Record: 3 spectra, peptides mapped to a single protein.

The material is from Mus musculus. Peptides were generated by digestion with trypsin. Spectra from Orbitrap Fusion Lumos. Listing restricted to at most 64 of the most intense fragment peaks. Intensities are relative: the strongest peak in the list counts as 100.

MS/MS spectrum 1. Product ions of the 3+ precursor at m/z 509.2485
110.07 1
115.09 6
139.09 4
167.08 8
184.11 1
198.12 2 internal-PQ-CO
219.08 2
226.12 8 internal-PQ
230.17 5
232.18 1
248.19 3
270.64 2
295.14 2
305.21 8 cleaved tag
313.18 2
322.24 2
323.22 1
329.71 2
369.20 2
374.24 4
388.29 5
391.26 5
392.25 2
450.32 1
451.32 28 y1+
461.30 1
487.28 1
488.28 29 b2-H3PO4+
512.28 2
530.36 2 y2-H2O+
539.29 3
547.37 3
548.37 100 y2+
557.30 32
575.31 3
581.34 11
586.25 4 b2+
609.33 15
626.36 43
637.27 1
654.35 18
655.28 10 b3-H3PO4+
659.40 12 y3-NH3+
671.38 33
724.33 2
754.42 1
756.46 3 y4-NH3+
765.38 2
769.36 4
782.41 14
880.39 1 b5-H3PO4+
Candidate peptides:
  (+304.21)-S(+79.97)NS(+79.97)PQPK(+304.21) (confidence 0.99)

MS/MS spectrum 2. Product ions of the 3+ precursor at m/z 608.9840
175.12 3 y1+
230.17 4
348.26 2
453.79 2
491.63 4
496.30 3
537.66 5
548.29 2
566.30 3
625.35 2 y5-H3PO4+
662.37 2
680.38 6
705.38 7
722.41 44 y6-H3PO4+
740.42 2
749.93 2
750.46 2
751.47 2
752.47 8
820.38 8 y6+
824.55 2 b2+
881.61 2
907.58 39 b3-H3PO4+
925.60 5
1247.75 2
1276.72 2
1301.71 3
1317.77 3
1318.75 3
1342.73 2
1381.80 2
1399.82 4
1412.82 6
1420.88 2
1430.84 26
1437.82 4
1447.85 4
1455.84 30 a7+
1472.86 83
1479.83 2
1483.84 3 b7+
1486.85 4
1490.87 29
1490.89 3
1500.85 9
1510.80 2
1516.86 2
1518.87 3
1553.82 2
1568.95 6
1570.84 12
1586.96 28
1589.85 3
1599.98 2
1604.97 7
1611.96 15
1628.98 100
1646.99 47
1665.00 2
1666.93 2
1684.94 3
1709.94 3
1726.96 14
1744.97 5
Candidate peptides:
  (+304.21)-SK(+304.21)T(+79.97)PPRQS(+79.97)R (confidence 0.98)

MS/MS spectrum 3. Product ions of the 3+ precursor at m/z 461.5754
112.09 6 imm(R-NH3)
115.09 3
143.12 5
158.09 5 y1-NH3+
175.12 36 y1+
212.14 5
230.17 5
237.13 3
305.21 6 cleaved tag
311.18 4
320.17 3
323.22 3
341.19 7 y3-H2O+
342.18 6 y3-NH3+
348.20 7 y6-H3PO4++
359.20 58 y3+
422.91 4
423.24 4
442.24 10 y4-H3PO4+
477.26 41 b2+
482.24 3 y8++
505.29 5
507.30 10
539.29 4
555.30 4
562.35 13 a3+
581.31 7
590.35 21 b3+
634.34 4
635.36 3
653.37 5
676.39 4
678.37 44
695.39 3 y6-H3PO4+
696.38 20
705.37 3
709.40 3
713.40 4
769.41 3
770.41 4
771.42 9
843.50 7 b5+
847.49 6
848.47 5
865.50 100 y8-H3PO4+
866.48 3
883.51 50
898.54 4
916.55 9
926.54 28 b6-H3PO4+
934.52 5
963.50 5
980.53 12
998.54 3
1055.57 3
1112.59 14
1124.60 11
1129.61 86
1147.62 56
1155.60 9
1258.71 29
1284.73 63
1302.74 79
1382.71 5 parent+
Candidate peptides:
  (+304.21)-DGLPRT(+79.97)PSR (confidence 0.99)

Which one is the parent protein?
Serine/arginine repetitive matrix protein 2 (Srrm2, Q8BTI8).